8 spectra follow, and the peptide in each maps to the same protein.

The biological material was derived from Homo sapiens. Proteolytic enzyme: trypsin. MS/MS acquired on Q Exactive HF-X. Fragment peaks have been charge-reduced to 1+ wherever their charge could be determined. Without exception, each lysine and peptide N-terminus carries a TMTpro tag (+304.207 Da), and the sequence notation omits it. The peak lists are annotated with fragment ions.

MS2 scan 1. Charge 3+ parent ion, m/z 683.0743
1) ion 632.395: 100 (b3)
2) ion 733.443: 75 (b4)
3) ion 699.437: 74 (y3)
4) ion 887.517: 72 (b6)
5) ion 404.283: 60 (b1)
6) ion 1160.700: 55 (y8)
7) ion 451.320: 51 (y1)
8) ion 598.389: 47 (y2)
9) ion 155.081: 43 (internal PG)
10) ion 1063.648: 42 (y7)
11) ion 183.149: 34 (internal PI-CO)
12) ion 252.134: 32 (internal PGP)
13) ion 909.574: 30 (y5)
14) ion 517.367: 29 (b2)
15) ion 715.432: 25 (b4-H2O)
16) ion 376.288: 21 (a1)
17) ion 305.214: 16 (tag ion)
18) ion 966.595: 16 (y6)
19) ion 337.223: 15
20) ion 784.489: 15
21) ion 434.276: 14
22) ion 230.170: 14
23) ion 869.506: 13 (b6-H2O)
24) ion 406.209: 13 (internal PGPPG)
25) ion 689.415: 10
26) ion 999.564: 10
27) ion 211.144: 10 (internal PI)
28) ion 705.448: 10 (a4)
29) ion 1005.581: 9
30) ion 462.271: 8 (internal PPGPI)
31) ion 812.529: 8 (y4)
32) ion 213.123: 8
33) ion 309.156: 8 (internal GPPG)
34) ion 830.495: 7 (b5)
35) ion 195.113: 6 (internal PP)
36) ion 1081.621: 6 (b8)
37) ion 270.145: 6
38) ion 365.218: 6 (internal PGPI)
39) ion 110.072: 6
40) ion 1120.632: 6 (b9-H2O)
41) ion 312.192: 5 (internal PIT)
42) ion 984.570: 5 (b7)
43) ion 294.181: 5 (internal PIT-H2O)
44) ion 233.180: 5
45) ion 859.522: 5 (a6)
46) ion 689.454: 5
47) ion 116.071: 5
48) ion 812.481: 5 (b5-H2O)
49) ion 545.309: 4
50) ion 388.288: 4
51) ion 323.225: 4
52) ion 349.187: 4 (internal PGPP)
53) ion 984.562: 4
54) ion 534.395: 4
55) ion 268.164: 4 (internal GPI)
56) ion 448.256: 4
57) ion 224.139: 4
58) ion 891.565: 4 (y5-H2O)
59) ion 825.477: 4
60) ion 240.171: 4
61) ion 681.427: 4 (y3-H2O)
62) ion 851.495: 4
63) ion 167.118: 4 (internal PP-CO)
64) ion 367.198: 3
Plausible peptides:
  VLDTPGPPGPITFK (0.99)

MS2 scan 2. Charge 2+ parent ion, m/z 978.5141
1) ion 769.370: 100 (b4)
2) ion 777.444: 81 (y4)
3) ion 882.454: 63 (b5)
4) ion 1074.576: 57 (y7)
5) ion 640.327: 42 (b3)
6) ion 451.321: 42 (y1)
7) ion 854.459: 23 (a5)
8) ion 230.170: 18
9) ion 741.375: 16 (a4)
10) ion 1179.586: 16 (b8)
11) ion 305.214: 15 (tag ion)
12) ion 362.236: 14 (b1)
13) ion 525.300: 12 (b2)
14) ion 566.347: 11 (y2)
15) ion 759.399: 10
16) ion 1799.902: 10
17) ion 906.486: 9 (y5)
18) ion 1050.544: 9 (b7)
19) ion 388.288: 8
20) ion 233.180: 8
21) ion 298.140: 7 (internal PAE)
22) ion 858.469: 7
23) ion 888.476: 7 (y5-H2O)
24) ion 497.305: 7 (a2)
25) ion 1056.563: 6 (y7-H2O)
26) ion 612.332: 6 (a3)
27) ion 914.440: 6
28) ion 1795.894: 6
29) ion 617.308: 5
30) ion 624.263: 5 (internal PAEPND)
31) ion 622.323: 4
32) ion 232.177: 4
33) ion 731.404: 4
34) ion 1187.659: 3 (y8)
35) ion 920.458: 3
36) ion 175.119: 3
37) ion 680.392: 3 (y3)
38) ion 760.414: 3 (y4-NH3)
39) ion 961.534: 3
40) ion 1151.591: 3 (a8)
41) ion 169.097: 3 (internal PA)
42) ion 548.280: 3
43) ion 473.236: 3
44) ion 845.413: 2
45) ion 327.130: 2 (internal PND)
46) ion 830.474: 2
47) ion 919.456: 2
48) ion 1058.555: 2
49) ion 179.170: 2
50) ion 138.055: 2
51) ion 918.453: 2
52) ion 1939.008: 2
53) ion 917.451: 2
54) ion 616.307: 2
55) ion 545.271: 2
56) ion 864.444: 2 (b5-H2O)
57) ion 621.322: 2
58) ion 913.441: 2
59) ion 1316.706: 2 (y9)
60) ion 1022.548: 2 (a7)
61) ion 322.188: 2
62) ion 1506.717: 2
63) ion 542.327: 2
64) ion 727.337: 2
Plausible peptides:
  GYDEIPAEPNDK (0.99)

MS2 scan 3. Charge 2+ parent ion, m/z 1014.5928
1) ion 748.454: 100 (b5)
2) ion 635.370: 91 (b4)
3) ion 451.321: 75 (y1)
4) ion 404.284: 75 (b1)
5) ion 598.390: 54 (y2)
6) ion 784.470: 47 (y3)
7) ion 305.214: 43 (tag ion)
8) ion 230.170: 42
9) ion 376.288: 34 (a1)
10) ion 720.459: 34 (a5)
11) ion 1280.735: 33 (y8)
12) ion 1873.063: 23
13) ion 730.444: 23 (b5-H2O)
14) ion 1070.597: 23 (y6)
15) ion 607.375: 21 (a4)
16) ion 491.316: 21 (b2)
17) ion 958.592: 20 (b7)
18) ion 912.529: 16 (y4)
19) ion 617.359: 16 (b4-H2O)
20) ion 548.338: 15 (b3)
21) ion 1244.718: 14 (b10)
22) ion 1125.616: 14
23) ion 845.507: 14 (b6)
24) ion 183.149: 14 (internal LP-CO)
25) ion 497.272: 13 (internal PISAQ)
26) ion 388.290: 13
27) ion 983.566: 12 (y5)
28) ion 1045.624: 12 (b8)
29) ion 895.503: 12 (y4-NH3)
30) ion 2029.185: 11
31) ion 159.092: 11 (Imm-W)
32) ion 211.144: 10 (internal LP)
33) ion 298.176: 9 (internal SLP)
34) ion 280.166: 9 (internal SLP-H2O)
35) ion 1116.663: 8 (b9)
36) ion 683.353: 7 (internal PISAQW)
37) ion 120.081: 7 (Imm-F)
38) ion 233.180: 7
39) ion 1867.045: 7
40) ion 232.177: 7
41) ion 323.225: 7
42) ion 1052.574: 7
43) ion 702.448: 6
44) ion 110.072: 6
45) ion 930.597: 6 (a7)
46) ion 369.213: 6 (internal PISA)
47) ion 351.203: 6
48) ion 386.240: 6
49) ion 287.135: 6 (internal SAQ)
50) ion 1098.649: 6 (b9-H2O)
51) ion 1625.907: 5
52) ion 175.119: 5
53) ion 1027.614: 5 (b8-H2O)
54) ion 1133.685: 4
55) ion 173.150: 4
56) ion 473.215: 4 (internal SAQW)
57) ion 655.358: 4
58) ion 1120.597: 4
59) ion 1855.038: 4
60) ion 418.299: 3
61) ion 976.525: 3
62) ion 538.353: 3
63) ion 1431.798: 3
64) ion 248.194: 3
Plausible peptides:
  VSGSLPISAQWFK (0.99)

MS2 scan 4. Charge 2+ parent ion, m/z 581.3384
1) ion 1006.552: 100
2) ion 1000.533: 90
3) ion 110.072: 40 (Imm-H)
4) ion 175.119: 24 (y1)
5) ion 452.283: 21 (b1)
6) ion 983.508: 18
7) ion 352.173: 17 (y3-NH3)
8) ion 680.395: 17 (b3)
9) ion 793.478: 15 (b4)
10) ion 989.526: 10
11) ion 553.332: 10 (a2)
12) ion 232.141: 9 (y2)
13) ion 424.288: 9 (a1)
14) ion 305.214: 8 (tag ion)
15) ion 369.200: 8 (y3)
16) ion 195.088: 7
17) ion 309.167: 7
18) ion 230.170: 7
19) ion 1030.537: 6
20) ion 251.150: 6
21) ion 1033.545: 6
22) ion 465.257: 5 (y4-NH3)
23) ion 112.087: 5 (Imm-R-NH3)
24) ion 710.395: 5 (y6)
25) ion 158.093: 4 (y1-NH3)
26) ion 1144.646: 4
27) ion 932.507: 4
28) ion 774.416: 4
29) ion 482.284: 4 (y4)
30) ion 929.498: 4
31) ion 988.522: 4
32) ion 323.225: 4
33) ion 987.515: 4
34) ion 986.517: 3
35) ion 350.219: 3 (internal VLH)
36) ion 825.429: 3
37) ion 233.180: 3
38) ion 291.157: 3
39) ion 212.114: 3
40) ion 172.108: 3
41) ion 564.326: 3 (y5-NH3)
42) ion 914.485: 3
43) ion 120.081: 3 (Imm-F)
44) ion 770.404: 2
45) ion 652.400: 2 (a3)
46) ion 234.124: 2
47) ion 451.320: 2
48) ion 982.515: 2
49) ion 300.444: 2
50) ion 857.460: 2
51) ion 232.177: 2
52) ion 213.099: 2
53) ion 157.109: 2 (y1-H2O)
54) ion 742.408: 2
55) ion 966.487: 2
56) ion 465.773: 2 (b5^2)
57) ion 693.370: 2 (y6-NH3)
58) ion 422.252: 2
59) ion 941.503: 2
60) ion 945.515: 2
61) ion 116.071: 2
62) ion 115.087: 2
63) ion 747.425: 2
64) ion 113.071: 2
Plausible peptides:
  FEVLHGR (0.95)

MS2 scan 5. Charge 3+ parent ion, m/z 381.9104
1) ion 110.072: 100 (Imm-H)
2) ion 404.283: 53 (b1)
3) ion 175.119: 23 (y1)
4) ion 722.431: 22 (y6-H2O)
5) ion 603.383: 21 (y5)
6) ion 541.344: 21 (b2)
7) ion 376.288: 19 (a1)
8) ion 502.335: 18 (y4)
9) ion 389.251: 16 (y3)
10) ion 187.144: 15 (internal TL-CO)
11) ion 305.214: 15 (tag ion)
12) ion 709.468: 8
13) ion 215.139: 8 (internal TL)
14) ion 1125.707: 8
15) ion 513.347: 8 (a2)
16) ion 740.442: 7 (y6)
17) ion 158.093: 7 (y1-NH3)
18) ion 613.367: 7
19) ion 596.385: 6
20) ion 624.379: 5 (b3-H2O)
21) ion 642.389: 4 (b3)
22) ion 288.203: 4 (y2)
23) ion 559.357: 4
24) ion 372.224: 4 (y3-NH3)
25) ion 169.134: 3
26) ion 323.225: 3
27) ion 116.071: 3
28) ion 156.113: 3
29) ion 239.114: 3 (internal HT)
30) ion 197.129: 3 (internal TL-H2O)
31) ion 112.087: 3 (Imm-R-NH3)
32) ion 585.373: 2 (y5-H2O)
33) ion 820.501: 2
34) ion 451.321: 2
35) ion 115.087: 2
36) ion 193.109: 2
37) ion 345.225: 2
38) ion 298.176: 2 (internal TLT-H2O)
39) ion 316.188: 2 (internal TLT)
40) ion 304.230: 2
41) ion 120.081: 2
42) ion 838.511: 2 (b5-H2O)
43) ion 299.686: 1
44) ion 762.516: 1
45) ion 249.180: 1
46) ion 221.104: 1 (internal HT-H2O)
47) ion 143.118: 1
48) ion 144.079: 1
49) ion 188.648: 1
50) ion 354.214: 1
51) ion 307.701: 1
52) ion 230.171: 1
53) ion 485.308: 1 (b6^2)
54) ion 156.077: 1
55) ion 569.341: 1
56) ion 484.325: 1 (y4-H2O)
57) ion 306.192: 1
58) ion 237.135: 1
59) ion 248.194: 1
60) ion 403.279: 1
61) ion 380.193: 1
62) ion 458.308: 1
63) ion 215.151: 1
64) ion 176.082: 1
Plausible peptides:
  VHTLTLR (0.99)

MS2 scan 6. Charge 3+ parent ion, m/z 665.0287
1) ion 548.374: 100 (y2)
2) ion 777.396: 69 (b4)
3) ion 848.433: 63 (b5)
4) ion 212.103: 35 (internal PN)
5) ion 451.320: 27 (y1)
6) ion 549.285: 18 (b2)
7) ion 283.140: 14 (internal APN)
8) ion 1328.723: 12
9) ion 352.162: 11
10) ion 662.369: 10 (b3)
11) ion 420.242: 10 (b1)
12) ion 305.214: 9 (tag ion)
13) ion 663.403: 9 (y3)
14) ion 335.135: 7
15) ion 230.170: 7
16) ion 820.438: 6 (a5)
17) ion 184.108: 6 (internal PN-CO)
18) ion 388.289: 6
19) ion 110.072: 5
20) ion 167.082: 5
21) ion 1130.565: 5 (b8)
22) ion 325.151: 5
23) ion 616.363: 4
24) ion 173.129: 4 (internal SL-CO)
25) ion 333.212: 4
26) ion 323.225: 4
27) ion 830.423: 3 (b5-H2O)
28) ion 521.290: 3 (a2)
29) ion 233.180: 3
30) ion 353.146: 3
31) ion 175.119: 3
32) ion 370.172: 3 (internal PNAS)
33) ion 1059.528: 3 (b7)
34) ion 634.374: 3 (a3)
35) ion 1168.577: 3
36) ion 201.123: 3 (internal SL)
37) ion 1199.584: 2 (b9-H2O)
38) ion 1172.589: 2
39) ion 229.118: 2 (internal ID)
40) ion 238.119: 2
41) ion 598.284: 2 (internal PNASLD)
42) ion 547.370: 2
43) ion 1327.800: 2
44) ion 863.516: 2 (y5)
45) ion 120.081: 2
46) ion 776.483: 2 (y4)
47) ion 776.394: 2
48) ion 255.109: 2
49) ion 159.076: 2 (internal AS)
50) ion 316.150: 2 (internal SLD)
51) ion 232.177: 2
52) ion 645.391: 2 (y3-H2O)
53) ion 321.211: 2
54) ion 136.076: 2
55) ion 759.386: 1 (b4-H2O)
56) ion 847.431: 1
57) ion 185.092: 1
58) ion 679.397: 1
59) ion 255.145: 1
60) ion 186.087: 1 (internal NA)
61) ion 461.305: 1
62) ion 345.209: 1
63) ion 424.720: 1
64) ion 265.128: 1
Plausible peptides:
  DEIDAPNASLDPK (0.99)

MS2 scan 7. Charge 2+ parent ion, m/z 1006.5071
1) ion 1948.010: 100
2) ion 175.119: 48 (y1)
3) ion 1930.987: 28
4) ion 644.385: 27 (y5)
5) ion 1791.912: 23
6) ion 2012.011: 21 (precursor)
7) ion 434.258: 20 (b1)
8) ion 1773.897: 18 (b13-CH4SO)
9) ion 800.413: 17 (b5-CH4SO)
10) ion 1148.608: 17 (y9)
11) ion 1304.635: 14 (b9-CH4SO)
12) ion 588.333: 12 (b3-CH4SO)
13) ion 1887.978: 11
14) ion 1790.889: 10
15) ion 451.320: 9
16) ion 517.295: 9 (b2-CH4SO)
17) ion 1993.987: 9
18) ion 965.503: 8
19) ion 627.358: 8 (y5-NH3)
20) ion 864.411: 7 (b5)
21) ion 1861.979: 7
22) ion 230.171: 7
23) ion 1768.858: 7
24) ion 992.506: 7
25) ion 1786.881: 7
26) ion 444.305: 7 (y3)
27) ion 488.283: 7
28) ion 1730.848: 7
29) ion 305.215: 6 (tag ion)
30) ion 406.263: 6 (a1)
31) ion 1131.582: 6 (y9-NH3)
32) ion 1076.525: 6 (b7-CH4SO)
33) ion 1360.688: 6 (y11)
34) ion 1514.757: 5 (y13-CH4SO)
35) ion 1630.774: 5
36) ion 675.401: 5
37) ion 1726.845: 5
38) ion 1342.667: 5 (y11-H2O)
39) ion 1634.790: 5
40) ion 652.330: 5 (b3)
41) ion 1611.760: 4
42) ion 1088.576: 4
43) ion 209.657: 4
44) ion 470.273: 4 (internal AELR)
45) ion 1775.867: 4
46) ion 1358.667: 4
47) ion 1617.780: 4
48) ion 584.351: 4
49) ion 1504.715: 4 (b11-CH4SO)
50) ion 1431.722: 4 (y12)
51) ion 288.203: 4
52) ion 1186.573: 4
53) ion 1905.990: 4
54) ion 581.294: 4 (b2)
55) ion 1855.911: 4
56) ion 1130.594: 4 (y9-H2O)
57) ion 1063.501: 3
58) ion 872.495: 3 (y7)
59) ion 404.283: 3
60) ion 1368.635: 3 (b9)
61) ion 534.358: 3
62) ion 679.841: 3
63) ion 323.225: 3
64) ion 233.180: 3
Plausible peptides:
  EM(ox)APDFELDAELRR (0.99)

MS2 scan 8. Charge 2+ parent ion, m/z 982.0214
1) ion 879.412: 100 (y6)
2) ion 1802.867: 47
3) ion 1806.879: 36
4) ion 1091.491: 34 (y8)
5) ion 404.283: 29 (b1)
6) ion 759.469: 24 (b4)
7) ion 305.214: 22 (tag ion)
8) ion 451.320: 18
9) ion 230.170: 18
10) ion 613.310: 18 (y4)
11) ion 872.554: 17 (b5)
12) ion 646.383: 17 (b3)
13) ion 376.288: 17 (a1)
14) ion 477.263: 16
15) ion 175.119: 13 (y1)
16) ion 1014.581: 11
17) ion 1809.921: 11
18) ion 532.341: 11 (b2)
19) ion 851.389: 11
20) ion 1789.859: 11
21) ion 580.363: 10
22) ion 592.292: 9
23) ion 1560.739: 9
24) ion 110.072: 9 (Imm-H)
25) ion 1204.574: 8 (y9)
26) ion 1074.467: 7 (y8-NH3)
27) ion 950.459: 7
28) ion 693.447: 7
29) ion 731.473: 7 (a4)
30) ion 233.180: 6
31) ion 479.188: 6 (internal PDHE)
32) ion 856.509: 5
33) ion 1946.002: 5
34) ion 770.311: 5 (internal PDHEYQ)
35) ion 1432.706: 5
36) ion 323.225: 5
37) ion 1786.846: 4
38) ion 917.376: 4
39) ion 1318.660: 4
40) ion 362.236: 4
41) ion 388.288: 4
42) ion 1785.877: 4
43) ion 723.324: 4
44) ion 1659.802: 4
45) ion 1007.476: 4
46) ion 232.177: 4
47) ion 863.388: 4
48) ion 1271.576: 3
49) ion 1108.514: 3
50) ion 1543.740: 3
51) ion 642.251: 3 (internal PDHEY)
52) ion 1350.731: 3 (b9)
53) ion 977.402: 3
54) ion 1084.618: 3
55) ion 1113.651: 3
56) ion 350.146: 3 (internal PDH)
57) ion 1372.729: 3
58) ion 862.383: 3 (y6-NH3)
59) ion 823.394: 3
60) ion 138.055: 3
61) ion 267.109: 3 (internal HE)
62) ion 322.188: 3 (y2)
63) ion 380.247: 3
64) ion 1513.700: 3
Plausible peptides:
  VQNLLPDHEYQFR (0.99)

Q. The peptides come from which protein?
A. Titin (TTN, Q8WZ42).